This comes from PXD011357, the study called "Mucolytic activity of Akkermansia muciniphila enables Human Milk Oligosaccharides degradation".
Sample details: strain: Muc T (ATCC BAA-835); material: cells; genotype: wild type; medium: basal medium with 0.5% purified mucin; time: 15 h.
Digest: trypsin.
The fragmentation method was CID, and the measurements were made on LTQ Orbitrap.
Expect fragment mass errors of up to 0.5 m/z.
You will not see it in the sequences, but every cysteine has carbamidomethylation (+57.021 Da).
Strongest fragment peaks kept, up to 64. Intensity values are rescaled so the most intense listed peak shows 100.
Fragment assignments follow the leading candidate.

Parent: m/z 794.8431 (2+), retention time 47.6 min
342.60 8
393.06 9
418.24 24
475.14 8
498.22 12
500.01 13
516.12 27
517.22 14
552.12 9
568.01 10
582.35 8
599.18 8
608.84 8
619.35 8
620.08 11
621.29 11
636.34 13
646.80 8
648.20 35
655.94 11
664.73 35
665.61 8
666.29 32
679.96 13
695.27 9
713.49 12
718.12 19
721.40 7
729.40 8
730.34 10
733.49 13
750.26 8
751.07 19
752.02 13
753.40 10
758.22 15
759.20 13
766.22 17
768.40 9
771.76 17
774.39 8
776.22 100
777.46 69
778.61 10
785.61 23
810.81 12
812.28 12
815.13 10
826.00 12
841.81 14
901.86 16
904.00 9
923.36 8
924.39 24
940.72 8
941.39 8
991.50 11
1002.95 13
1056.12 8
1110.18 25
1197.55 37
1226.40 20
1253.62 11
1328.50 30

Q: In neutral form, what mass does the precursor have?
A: Taking the proton mass 1.00728 off the m/z and then multiplying by 2 gives 1587.672 Da.

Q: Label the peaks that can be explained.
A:
  418.24 y4
  648.20 y6
  924.39 y8
  1197.55 y10
  599.18 y10++
  1328.50 y11
  664.73 y11++
  721.40 y12++
  812.28 b6
  941.39 b7
  923.36 b7-H2O

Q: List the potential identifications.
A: FIMSWFEDDGEGR
Confidence: secure, 99%

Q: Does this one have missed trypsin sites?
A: No missed sites.

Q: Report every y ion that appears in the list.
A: y4, y6, y8, y10, y11 and y12.